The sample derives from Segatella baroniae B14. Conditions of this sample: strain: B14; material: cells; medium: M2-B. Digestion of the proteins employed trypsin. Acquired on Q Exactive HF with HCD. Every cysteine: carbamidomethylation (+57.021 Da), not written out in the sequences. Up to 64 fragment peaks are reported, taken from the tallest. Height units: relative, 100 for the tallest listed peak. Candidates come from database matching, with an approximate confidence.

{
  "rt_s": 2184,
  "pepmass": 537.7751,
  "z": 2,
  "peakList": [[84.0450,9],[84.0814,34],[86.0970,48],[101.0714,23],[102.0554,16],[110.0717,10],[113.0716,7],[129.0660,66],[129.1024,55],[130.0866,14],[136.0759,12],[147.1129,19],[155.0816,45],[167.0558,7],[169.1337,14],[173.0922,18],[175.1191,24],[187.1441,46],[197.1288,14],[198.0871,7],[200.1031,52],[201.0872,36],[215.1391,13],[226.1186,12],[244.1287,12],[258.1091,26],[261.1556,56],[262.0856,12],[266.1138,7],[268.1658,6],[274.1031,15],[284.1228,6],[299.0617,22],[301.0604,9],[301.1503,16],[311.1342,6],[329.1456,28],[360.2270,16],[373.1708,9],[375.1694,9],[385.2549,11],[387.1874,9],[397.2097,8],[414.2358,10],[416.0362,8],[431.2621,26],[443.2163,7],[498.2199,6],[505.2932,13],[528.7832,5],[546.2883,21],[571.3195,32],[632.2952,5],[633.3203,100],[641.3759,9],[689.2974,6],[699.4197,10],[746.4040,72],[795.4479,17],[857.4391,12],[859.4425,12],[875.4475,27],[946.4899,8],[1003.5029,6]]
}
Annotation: 84.05 -> imm(E-H2O); 84.08 -> imm(K-NH3); 86.10 -> imm(L/I); 101.07 -> a2; 102.06 -> imm(E); 129.07 -> b2; 129.10 -> y1-H2O; 130.09 -> y1-NH3; 147.11 -> y1; 173.09 -> internal AE-CO; 200.10 -> b3; 201.09 -> internal AE; 244.13 -> y2-NH3; 258.11 -> internal GAE; 261.16 -> y2; 274.10 -> internal SDA; 301.15 -> a4; 311.13 -> b4-H2O; 329.15 -> b4; 360.23 -> y3; 373.17 -> internal SDAV; 387.19 -> internal LSDA; 414.24 -> y4-NH3; 431.26 -> y4; 546.29 -> y5; 633.32 -> y6; 746.40 -> y7; 857.44 -> y8-H2O; 875.45 -> y8; 946.49 -> y9; 1003.50 -> y10
Peptide call: AGAELSDAVNK - almost certain
Modifications: none
Backbone bonds with an ion: 10 of 10
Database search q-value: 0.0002
Source protein: DNA-binding protein, HU family (PBR_2891, D8DT29)
Precursor neutral mass: 1073.536 Da
Order not fixed by the main ion series: none